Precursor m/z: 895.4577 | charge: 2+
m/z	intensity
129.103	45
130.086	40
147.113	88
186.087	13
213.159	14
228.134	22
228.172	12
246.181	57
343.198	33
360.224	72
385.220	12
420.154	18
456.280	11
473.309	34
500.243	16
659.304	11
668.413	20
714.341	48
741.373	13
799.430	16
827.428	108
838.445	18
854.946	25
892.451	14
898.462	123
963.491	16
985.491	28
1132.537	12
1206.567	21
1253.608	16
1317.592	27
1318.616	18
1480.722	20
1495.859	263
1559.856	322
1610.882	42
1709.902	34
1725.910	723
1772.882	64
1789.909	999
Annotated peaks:
147.113 → y1
246.181 → y2
360.224 → y3
473.309 → y4
892.451 → y8
963.491 → y9
1559.856 → y14
500.243 → b4
714.341 → b6
827.428 → b7
898.462 → b8
985.491 → b9
1132.537 → b10
1317.592 → b12
659.304 → b12²⁺
129.103 → y1-H2O
130.086 → y1-NH3
228.172 → y2-H2O
343.198 → y3-NH3
456.280 → y4-NH3
1495.859 → y14-CH4SO
1610.882 → y15-CH4SO
1253.608 → b12-CH4SO
799.430 → a7
1789.909 → precursor
385.220 → int. DLR
420.154 → int. SM(+15.99)GQ
Best hit: DDLRDVLASM(+15.99)GQLNVK (99%)
Mods: oxidation on M10
Monoisotopic mass: 1788.9040 Da
Precursor mass error: -1.8 ppm
Cleavages seen: 11 of 15
Residues whose order the peaks leave open: L3-R4, D5-V6, G11-Q12

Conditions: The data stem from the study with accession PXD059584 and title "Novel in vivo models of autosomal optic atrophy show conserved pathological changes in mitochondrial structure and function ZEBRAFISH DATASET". Sample: Danio rerio. Sample details: material: larval heads. Digestion was done with trypsin. Measured on Q Exactive. Note that fragments of known charge are reported as if singly charged.